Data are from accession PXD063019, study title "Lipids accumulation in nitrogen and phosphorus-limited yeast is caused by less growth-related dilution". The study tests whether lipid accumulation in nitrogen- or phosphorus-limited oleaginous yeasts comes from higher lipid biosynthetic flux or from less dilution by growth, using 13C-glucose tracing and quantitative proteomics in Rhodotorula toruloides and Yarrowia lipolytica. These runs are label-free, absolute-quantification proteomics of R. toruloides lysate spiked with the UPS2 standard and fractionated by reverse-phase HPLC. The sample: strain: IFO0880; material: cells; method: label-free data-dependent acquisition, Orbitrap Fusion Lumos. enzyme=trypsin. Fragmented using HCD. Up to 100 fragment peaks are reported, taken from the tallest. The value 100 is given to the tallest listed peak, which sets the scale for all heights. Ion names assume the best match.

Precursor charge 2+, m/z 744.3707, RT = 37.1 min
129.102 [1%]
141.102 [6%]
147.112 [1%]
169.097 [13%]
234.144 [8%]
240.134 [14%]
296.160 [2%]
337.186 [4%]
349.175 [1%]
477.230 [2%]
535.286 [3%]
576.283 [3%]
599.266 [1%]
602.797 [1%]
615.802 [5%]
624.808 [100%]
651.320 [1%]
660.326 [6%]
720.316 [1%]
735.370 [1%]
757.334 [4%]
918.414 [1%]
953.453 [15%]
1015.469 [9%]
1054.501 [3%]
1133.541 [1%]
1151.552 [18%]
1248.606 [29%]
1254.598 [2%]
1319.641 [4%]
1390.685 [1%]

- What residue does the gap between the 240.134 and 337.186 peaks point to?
  Taking the difference yields 97.052, in agreement with proline (P), residue mass 97.053.

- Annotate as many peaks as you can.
    147.112 y_1
  234.144 y_2
  349.175 y_3
  599.266 y_5
  757.334 y_7
  953.453 y_9
  477.230 y_9++
  1054.501 y_10
  1151.552 y_11
  576.283 y_11++
  1248.606 y_12
  624.808 y_12++
  1319.641 y_13
  660.326 y_13++
  1390.685 y_14
  169.097 b_2
  240.134 b_3
  337.186 b_4
  535.286 b_6
  1254.598 b_13
  129.102 y_1-H2O
  1133.541 y_11-H2O
  615.802 y_12-H2O++
  651.320 y_13-H2O++
  141.102 a_2
  735.370 parent-H2O++
  296.160 int(PPT)

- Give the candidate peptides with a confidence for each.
  PAAPPTPVGTSYDSK
Est. probability: 0.99

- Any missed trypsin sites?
  Zero missed sites.

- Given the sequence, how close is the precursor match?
  -2.4 ppm, based on a calculated m/z of 744.3725.